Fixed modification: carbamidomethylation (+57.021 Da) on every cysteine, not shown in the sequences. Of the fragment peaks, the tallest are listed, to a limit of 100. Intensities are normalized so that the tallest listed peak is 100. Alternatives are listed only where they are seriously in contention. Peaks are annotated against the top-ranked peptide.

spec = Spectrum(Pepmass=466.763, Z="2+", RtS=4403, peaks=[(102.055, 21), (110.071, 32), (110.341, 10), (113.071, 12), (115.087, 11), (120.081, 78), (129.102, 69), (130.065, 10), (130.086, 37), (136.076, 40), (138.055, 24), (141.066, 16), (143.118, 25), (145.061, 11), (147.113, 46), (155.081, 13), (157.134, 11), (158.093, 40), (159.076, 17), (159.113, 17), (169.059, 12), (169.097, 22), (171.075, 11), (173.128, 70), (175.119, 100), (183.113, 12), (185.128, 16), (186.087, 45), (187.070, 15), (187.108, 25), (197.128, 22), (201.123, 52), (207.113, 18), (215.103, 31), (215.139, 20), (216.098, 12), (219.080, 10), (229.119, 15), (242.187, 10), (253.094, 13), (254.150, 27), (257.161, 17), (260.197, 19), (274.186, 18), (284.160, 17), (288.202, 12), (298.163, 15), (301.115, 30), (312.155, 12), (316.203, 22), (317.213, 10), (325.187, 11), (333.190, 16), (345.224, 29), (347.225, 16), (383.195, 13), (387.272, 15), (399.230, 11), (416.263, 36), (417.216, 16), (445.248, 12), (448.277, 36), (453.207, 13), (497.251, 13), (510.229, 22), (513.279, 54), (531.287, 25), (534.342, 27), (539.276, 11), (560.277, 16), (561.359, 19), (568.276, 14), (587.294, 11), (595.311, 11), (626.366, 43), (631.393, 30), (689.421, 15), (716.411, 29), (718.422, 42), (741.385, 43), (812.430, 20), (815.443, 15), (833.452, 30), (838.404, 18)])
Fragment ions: 175.119: y1; 288.202: y2; 387.272: y3; 534.342: y4; 631.393: y5; 316.203: y5 2+; 718.422: y6; 833.452: y7; 215.103: b2; 158.093: y1-NH3; 815.443: y7-H2O; 187.108: a2; 120.081: F immonium
Match: VDSPFVLR (confidence 0.99)
Elemental formula: C43H69N11O12
Calculated monoisotopic mass: 931.5127 Da
Intensity explained: 23%
Source protein: Activator of Hsp90 ATPase homologue 1/2-like C-terminal domain-containing protein (Rmet_0702, Q1LQI8)
Protein positions: 44-51
Organism: Cupriavidus metallidurans
Precursor neutral mass: 931.511 Da
Residues the ladder does not order: none
Likely also present: SLDHGISGALTSLK/3 at m/z 466.92, with 147.113: y1; 201.123: b2; 260.197: y2; 448.277: y4; 453.207: b4; 510.229: b5; 561.359: y5; 689.421: y7; 838.404: b9

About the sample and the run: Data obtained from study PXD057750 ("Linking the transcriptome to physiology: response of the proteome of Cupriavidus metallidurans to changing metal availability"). Sample from Cupriavidus metallidurans CH34. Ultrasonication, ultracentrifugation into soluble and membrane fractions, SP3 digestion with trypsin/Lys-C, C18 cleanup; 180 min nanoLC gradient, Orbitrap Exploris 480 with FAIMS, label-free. The sample: medium: Tris-buffered mineral salt medium with sodium gluconate. The enzyme used for digestion was trypsin. Measured on Orbitrap Exploris 480 (HCD).